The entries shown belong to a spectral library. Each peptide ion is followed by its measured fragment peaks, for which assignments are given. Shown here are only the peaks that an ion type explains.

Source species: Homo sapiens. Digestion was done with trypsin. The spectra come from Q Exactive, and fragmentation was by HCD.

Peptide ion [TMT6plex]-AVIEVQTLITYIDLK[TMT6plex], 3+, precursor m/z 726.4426
BEGIN PEAKS
Mz 136.076 Int 17 <imm. Y>
Mz 187.144 Int 6 <TL-CO internal>
Mz 197.129 Int 3 <TL-H2O internal>
Mz 201.124 Int 3 <EV-CO internal>
Mz 212.103 Int 22 <QT-H2O internal>
Mz 215.139 Int 12 <TL internal>
Mz 228.135 Int 8 <VQ internal>
Mz 229.119 Int 5 <EV internal>
Mz 230.113 Int 6 <QT internal>
Mz 230.170 Int 45 <cleaved tag>
Mz 237.124 Int 10 <TY-CO internal>
Mz 265.118 Int 3 <TY internal>
Mz 273.213 Int 2 <a1>
Mz 301.207 Int 12 <b1>
Mz 359.249 Int 2 <y1-NH3>
Mz 376.276 Int 57 <y1>
Mz 400.276 Int 20 <b2>
Mz 489.360 Int 61 <y2>
Mz 513.360 Int 26 <b3>
Mz 604.388 Int 50 <y3>
Mz 614.408 Int 8 <a4>
Mz 642.403 Int 100 <b4>
Mz 717.473 Int 32 <y4>
Mz 723.458 Int 2 <b5-H2O>
Mz 741.472 Int 64 <b5>
Mz 841.541 Int 3 <a6>
Mz 869.532 Int 27 <b6>
Mz 880.535 Int 17 <y5>
Mz 952.567 Int 37 <b7-H2O>
Mz 970.577 Int 21 <b7>
Mz 981.583 Int 17 <y6>
Mz 1065.650 Int 6 <b8-H2O>
Mz 1083.659 Int 5 <b8>
Mz 1094.670 Int 6 <y7>
END PEAKS
P(correct): 0.99

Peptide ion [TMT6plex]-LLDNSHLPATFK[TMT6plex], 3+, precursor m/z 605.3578
BEGIN PEAKS
Mz 120.081 Int 21 <imm. F>
Mz 141.102 Int 11 <PA-CO internal>
Mz 169.097 Int 10 <PA internal>
Mz 197.104 Int 6 <SH-CO internal>
Mz 225.098 Int 2 <SH internal>
Mz 230.170 Int 68 <cleaved tag>
Mz 252.134 Int 3 <PAT-H2O internal>
Mz 270.145 Int 4 <PAT internal>
Mz 315.259 Int 8 <a1>
Mz 343.254 Int 19 <b1>
Mz 376.276 Int 65 <y1>
Mz 446.250 Int 4 <b6-H2O²⁺>
Mz 455.254 Int 13 <b6²⁺>
Mz 456.339 Int 12 <b2>
Mz 491.271 Int 3 <y11³⁺>
Mz 523.345 Int 24 <y2>
Mz 571.365 Int 50 <b3>
Mz 622.352 Int 2 <y9²⁺>
Mz 624.392 Int 29 <y3>
Mz 657.415 Int 3 <a4>
Mz 677.416 Int 2 <y4-H2O>
Mz 685.409 Int 35 <b4>
Mz 695.429 Int 20 <y4>
Mz 744.445 Int 29 <a5>
Mz 754.432 Int 32 <b5-H2O>
Mz 772.441 Int 100 <b5>
Mz 792.482 Int 88 <y5>
Mz 881.504 Int 10 <a6>
Mz 909.503 Int 11 <b6>
END PEAKS
P(correct): 0.99

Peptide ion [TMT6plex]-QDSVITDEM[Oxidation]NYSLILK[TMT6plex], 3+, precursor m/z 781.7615
BEGIN PEAKS
Mz 136.076 Int 15 <imm. Y>
Mz 217.082 Int 5 <TD internal>
Mz 230.170 Int 100 <cleaved tag>
Mz 330.234 Int 4 <a1>
Mz 358.229 Int 10 <b1>
Mz 359.250 Int 4 <y1-NH3>
Mz 376.276 Int 89 <y1>
Mz 473.256 Int 32 <b2>
Mz 489.360 Int 90 <y2>
Mz 542.277 Int 4 <b3-H2O>
Mz 560.288 Int 26 <b3>
Mz 602.444 Int 47 <y3>
Mz 631.361 Int 19 <a4>
Mz 641.345 Int 8 <b4-H2O>
Mz 659.356 Int 70 <b4>
Mz 715.528 Int 29 <y4>
Mz 744.444 Int 5 <a5>
Mz 772.441 Int 48 <b5>
Mz 802.560 Int 57 <y5>
Mz 873.488 Int 11 <b6>
Mz 965.623 Int 6 <y6>
Mz 970.505 Int 4 <b7-H2O>
Mz 988.515 Int 36 <b7>
Mz 1117.556 Int 11 <b8>
END PEAKS
P(correct): 0.90

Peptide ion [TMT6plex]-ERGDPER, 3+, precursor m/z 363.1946
BEGIN PEAKS
Mz 157.109 Int 1 <y1-H2O>
Mz 158.092 Int 12 <y1-NH3>
Mz 175.119 Int 83 <y1>
Mz 199.108 Int 8 <PE-CO internal>
Mz 201.111 Int 10 <y3²⁺>
Mz 227.103 Int 12 <PE internal>
Mz 230.170 Int 29 <cleaved tag>
Mz 258.160 Int 14 <b2²⁺>
Mz 278.158 Int 2 <b3-NH3²⁺>
Mz 286.152 Int 3 <y2-H2O>
Mz 286.671 Int 3 <b3²⁺>
Mz 287.135 Int 3 <y5²⁺>
Mz 304.162 Int 7 <y2>
Mz 329.157 Int 2 <RGD internal>
Mz 331.218 Int 7 <a1>
Mz 344.185 Int 100 <b4²⁺>
Mz 359.213 Int 12 <b1>
Mz 383.203 Int 6 <y3-H2O>
Mz 384.187 Int 9 <y3-NH3>
Mz 392.711 Int 3 <b5²⁺>
Mz 401.214 Int 90 <y3>
Mz 457.232 Int 7 <b6²⁺>
Mz 498.288 Int 7 <b2-NH3>
Mz 555.309 Int 9 <b3-NH3>
Mz 573.262 Int 2 <y5>
Mz 670.336 Int 10 <b4-NH3>
END PEAKS
P(correct): 0.99